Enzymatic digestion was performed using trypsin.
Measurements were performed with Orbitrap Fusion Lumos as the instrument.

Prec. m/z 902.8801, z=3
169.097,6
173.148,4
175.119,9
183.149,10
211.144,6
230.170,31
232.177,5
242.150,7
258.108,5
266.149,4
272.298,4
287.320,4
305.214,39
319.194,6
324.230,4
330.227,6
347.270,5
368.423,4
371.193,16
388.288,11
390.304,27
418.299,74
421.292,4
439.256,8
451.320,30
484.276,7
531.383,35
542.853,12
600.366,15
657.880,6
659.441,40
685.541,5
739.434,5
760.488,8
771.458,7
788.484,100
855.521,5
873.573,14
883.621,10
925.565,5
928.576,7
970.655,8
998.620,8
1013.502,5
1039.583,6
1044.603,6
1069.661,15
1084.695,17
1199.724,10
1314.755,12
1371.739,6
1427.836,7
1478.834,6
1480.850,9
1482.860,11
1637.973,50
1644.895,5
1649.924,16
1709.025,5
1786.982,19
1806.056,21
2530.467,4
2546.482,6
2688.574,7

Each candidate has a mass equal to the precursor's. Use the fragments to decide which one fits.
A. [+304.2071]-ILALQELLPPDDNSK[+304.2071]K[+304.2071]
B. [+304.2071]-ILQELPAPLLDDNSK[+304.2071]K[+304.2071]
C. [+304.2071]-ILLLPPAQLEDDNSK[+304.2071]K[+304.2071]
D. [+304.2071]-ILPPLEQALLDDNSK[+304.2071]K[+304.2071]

Option B.

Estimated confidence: near certain, 99%
Identified fragments: 169.10 -> PA internal | 183.15 -> LP-CO internal | 211.14 -> LP internal | 242.15 -> LQ internal | 258.11 -> QE internal | 266.15 -> PAP internal | 305.21 -> intact tag | 324.23 -> PLL internal | 371.19 -> LQE internal | 390.30 -> a1 | 418.30 -> b1 | 439.26 -> PLLD internal | 451.32 -> y1 | 484.28 -> LQEL internal | 531.38 -> b2 | 542.85 -> y4++ | 600.37 -> y5++ | 657.88 -> y6++ | 659.44 -> b3 | 760.49 -> a4 | 771.46 -> b4-NH3 | 788.48 -> b4 | 883.62 -> y2 | 970.66 -> y3 | 998.62 -> b6 | 1069.66 -> b7 | 1084.70 -> y4 | 1199.72 -> y5 | 1314.76 -> y6 | 1427.84 -> y7 | 1637.97 -> y9 | 1709.03 -> y10 | 1806.06 -> y11